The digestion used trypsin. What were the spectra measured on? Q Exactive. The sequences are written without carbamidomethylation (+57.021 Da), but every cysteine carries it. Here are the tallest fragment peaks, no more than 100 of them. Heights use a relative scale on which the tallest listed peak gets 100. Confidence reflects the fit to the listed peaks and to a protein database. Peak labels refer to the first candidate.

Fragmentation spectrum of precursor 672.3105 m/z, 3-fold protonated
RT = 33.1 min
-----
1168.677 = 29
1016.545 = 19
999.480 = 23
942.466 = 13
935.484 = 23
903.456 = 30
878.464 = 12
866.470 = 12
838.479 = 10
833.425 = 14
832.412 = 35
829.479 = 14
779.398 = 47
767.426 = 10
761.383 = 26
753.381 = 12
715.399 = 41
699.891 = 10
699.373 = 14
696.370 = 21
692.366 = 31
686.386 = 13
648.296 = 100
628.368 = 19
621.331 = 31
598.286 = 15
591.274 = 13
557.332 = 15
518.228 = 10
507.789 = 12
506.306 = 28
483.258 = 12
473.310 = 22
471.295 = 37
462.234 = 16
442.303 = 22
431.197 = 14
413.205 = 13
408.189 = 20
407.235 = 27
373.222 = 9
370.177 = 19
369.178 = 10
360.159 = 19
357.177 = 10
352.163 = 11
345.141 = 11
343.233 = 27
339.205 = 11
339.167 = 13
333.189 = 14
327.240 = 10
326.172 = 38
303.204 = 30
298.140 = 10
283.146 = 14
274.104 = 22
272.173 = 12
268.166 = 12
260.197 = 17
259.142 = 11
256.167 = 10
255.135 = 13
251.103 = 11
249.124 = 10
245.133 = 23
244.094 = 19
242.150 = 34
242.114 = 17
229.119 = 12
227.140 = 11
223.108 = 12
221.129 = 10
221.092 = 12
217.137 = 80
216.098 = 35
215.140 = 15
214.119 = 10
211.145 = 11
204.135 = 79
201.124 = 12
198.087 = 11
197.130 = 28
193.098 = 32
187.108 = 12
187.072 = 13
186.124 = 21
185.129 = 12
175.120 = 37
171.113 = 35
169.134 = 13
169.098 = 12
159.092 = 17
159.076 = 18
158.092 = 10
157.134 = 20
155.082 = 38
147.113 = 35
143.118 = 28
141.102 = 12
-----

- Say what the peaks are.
  217.137 (a2); 779.398 (y7); 715.399 (y7-CH4SO); 147.113 (y1); 692.366 (y6); 621.331 (y5); 506.306 (y4); 407.235 (y3); 343.233 (y3-CH4SO); 761.383 (y7-H2O); 999.480 (y9); 245.133 (b2); 935.484 (y9-CH4SO); 274.104 (DAS internal); 442.303 (y4-CH4SO); 628.368 (y6-CH4SO); 360.159 (b3); 260.197 (y2); 557.332 (y5-CH4SO); 431.197 (b4); 942.466 (y8); 878.464 (y8-CH4SO); 518.228 (b5)

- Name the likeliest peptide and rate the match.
  1) MLDASSTFYGYSADVM(ox)LK, high, 99%

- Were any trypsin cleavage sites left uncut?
  Missed sites: 0.

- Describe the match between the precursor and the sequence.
  Calculated m/z 672.3094 implies an error of +1.6 ppm.

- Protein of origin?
  Putative Nitrite oxidoreductase, alpha subunit (NITMOv2_4534, A0A0K2GIY8), residues 773 to 790; it is shared, with other genes numbering 1.